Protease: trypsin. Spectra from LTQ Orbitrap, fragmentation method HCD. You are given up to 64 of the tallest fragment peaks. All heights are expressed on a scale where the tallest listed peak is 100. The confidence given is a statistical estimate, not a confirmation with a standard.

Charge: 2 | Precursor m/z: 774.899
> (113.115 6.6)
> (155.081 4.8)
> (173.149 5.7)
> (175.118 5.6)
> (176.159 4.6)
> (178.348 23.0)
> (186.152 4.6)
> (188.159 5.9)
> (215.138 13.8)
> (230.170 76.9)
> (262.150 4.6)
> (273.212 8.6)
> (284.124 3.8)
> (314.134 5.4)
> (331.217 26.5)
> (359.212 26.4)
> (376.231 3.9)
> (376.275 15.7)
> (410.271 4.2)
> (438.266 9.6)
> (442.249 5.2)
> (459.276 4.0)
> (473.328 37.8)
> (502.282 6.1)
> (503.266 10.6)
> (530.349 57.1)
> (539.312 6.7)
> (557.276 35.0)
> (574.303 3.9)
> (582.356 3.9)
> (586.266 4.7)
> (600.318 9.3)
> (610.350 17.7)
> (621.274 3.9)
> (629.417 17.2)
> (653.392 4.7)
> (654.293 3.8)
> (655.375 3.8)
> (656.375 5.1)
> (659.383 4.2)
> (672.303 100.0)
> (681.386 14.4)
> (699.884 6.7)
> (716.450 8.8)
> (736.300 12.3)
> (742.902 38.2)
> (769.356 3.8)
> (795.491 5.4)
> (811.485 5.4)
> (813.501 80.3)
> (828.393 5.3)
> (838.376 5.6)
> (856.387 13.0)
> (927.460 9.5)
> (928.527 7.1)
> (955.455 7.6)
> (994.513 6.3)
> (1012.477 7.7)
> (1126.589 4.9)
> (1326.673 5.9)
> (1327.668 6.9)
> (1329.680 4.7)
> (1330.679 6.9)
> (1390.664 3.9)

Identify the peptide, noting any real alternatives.
[TMT6plex]-EM[Oxidation]DDPSVGPK[TMT6plex]
Confidence: 99%
Other candidates: -

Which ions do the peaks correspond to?
230.170 intact tag | 331.217 a_1 | 359.212 b_1 | 376.275 y_1 | 442.249 b_2-CH4SO | 473.328 y_2 | 530.349 y_3 | 557.276 b_3-CH4SO | 621.274 b_3 | 629.417 y_4 | 672.303 b_4-CH4SO | 716.450 y_5 | 736.300 b_4 | 742.902 prec-CH4SO²⁺ | 769.356 b_5-CH4SO | 795.491 y_6-H2O | 813.501 y_6 | 856.387 b_6-CH4SO | 928.527 y_7 | 955.455 b_7-CH4SO | 1012.477 b_8-CH4SO | 1126.589 y_9-CH4SO

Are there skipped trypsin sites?
It has none.

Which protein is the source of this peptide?
Splicing factor 3B subunit 2 (SF3B2, Q13435, Homo sapiens), residues 259 to 268; number of other genes with the same peptide: 1.

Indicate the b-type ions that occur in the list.
b1, b3 and b4.